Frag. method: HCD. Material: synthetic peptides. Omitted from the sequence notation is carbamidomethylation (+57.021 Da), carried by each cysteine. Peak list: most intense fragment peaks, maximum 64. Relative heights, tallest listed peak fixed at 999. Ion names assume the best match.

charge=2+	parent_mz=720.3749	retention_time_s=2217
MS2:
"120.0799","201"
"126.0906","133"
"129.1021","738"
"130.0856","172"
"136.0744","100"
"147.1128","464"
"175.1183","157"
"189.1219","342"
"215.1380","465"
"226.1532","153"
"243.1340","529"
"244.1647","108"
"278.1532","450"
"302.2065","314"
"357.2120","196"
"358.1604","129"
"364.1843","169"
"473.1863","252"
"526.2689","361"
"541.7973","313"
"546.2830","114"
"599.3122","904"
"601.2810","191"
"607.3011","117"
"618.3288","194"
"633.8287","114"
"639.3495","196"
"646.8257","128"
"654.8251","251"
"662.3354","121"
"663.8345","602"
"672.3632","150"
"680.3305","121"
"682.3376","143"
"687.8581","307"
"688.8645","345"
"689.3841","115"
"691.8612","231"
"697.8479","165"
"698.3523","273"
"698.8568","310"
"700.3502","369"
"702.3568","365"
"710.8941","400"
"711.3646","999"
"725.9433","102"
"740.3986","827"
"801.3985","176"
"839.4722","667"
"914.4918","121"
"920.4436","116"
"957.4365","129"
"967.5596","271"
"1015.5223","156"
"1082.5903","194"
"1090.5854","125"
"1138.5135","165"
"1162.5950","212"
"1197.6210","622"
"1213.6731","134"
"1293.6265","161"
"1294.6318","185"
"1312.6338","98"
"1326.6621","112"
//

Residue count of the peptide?
12 amino acid residues.

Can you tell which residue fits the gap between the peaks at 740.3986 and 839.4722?
For a gap of 99.0736, the match is valine (V), with residue mass 99.0684.

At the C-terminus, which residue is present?
Lysine (K)

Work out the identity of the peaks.
ion	m/z
y_1+ +K	147.1128
y_2+ +M	278.1532
y_4+ +TF	526.2689
y_5+ +I	639.3495
y_6+ +T	740.3986
y_7+ +V	839.4722
y_8+ +K	967.5596
y_9+ +D	1082.5903
y_9++	541.7973
y_10+ +D	1197.6210
y_10++	599.3122
y_11+ +E	1326.6621
y_11++	663.8345
b_2+ +LE	243.1340
b_3+ +D	358.1604
b_4+ +D	473.1863
b_5+ +K	601.2810
b_6+ +V	700.3502
b_7+ +T	801.3985
b_8+ +I	914.4918
b_9+ +T	1015.5223
b_10+ +F	1162.5950
b_11+ +M	1293.6265
y_1-H2O+	129.1021
y_1-NH3+	130.0856
y_11-H2O++	654.8251
b_6-H2O+	682.3376
a_2+	215.1380
prec-H2O++	711.3646
imm(F)	120.0799
b_11+ M+1	1294.6318

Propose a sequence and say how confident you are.
LEDDKVTITFMK
Est. probability: 0.99